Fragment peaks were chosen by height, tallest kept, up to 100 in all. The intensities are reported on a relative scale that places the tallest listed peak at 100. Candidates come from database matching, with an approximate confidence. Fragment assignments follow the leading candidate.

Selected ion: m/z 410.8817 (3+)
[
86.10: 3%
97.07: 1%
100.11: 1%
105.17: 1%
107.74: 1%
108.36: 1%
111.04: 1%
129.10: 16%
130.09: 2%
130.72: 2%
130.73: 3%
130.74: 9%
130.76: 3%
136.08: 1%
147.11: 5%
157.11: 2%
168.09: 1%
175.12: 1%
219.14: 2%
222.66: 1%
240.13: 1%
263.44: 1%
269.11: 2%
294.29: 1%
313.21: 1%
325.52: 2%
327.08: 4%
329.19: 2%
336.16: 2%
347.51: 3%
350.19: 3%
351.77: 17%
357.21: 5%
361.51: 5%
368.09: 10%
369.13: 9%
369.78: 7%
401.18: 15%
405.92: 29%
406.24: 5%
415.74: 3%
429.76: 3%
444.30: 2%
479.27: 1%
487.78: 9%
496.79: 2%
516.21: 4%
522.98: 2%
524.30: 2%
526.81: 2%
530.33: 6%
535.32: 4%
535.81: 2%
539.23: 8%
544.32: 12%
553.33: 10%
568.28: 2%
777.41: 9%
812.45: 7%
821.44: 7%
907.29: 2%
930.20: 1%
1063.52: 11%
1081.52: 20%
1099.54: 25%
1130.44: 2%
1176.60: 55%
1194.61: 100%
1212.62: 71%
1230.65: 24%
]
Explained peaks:
y3 +RRL 444.30
y3^2 222.66
y6^2 +DRD 415.74
b3 +RED 401.18
b4 +D 516.21
b8 1099.54
y6-H2O 812.45
b8-H2O 1081.52
imm(L/I) 86.10
Candidate peptides:
  REDDRDRRL (prob. 90%)
Bond coverage: 4 of 8
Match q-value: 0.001
Taxon: Homo sapiens
Residues whose order the peaks leave open: R1-D3, R5-D6

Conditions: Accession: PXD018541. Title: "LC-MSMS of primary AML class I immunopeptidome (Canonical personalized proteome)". Species: Homo sapiens. The sample: material: xenograft tumor from NSG mouse; clinical group: acute myeloid leukemia; extract: MHC class I peptides. Note that the peptides were measured with no protease digestion. The mass spectrometer was Q Exactive HF.